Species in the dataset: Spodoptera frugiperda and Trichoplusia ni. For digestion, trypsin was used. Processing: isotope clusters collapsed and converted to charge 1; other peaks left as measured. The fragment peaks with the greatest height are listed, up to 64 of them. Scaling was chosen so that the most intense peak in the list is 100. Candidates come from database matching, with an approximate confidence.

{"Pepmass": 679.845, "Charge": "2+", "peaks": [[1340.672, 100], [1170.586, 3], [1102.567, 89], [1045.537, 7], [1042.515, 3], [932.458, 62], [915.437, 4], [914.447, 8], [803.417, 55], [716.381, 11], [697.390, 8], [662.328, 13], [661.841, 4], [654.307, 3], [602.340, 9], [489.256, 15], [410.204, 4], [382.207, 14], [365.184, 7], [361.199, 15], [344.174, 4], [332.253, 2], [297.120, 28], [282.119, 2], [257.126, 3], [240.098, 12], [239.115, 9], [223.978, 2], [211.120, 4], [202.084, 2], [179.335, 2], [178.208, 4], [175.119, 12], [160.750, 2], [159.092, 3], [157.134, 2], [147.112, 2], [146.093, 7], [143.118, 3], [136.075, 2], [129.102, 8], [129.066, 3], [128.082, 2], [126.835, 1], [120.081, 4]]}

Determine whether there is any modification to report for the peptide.
The answer is no.

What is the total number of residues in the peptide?
Its length is 11 residues.

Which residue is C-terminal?
Arginine [R].

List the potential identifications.
QQGLESNLQWR 99%

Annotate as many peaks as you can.
y9 (1102.567), y7 (932.458), y6 (803.417), b3-NH3 (297.120), y3 (489.256), y2 (361.199), y1 (175.119), b2-NH3 (240.098), y5 (716.381), y4 (602.340), b2-H2O (239.115), y7-H2O (914.447), y8 (1045.537), b4-NH3 (410.204), y7-NH3 (915.437), y2-NH3 (344.174), b2 (257.126), Imm-W (159.092), internal SN (202.084)

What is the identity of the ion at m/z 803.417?
What appears at m/z 803.417 is y6, namely the last 6 residues (SNLQWR), charge 1+.